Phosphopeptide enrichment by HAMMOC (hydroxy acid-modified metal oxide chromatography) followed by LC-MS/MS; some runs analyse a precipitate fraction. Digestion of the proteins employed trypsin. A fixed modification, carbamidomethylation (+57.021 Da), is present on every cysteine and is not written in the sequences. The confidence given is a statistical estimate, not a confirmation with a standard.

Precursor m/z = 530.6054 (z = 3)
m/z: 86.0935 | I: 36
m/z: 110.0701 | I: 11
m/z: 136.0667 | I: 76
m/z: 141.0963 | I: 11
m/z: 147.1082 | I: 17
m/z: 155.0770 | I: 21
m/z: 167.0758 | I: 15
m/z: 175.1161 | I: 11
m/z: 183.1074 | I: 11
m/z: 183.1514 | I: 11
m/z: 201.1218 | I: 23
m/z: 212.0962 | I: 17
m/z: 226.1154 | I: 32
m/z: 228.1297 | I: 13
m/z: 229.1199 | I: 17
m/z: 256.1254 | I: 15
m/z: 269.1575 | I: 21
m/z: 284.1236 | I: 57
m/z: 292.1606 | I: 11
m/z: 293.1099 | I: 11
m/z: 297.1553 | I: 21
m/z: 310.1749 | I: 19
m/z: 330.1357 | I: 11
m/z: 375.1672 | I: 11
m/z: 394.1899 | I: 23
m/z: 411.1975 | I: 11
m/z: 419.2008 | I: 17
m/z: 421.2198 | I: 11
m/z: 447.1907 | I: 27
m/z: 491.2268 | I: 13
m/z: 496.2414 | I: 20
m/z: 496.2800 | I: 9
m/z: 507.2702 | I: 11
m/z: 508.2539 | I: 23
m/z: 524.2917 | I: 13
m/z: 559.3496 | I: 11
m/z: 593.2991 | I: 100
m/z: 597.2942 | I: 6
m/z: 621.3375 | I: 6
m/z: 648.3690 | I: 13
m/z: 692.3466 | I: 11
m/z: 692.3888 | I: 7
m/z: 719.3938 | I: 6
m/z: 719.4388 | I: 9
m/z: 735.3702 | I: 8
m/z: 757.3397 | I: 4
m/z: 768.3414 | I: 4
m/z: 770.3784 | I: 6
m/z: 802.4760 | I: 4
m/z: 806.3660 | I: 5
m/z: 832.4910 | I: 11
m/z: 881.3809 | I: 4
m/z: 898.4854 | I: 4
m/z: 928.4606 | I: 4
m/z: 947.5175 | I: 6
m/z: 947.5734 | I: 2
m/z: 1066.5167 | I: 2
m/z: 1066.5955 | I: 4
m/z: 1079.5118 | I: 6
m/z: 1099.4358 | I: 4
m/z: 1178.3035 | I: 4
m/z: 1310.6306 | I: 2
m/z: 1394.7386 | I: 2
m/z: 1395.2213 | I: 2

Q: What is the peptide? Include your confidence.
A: INPAGAPNYVPGEYK 0.99

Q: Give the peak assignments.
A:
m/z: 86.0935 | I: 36 [imm. L/I]
m/z: 110.0701 | I: 11 [?]
m/z: 136.0667 | I: 76 [?]
m/z: 141.0963 | I: 11 [?]
m/z: 147.1082 | I: 17 [y1]
m/z: 155.0770 | I: 21 [?]
m/z: 167.0758 | I: 15 [?]
m/z: 175.1161 | I: 11 [?]
m/z: 183.1074 | I: 11 [?]
m/z: 183.1514 | I: 11 [?]
m/z: 201.1218 | I: 23 [?]
m/z: 212.0962 | I: 17 [?]
m/z: 226.1154 | I: 32 [internal PAG]
m/z: 228.1297 | I: 13 [b2]
m/z: 229.1199 | I: 17 [?]
m/z: 256.1254 | I: 15 [?]
m/z: 269.1575 | I: 21 [?]
m/z: 284.1236 | I: 57 [internal PGE]
m/z: 292.1606 | I: 11 [y2-H2O]
m/z: 293.1099 | I: 11 [?]
m/z: 297.1553 | I: 21 [y5++]
m/z: 310.1749 | I: 19 [y2]
m/z: 330.1357 | I: 11 [?]
m/z: 375.1672 | I: 11 [internal PNY]
m/z: 394.1899 | I: 23 [?]
m/z: 411.1975 | I: 11 [?]
m/z: 419.2008 | I: 17 [y7-H2O++]
m/z: 421.2198 | I: 11 [y3-H2O]
m/z: 447.1907 | I: 27 [internal PGEY]
m/z: 491.2268 | I: 13 [?]
m/z: 496.2414 | I: 20 [y4]
m/z: 496.2800 | I: 9 [a6]
m/z: 507.2702 | I: 11 [b6-NH3]
m/z: 508.2539 | I: 23 [internal PAGAPN]
m/z: 524.2917 | I: 13 [b6]
m/z: 559.3496 | I: 11 [?]
m/z: 593.2991 | I: 100 [y5]
m/z: 597.2942 | I: 6 [?]
m/z: 621.3375 | I: 6 [b7]
m/z: 648.3690 | I: 13 [?]
m/z: 692.3466 | I: 11 [y6]
m/z: 692.3888 | I: 7 [?]
m/z: 719.3938 | I: 6 [?]
m/z: 719.4388 | I: 9 [?]
m/z: 735.3702 | I: 8 [b8]
m/z: 757.3397 | I: 4 [?]
m/z: 768.3414 | I: 4 [?]
m/z: 770.3784 | I: 6 [?]
m/z: 802.4760 | I: 4 [?]
m/z: 806.3660 | I: 5 [?]
m/z: 832.4910 | I: 11 [?]
m/z: 881.3809 | I: 4 [b9-NH3]
m/z: 898.4854 | I: 4 [?]
m/z: 928.4606 | I: 4 [?]
m/z: 947.5175 | I: 6 [?]
m/z: 947.5734 | I: 2 [?]
m/z: 1066.5167 | I: 2 [y9]
m/z: 1066.5955 | I: 4 [?]
m/z: 1079.5118 | I: 6 [?]
m/z: 1099.4358 | I: 4 [?]
m/z: 1178.3035 | I: 4 [?]
m/z: 1310.6306 | I: 2 [?]
m/z: 1394.7386 | I: 2 [?]
m/z: 1395.2213 | I: 2 [?]